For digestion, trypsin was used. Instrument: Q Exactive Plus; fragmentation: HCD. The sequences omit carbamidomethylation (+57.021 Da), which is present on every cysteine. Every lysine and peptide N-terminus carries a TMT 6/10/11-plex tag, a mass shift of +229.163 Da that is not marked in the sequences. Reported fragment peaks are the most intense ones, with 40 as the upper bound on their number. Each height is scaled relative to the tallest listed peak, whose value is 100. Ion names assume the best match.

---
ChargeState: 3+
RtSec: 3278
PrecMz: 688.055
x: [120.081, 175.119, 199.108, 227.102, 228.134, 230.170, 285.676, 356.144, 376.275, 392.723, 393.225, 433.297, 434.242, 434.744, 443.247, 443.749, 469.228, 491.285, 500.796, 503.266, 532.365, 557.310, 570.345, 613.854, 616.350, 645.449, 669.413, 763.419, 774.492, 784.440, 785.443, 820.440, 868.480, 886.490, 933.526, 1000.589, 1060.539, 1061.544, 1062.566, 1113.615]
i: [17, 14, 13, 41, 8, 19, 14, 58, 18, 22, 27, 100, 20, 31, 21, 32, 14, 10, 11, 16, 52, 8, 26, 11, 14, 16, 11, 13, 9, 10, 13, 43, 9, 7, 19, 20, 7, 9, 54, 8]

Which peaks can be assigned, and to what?
mz,ion
376.275,y(1) +K
433.297,y(2) +G
532.365,y(3) +V
645.449,y(4) +L
774.492,y(5) +E
1000.589,y(7) +PE
500.796,y(7)(2+)
503.266,b(3) +SAD
616.350,b(4) +L
763.419,b(5) +F
820.440,b(6) +G
933.526,b(7) +L
1062.566,b(8) +E
199.108,int(EP-28)
227.102,int(EP)
356.144,int(EPE)
469.228,int(LEPE)
120.081,imm(F)
230.170,tag ion

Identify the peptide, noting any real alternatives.
1. SADLFGLEPEELVGK | 99%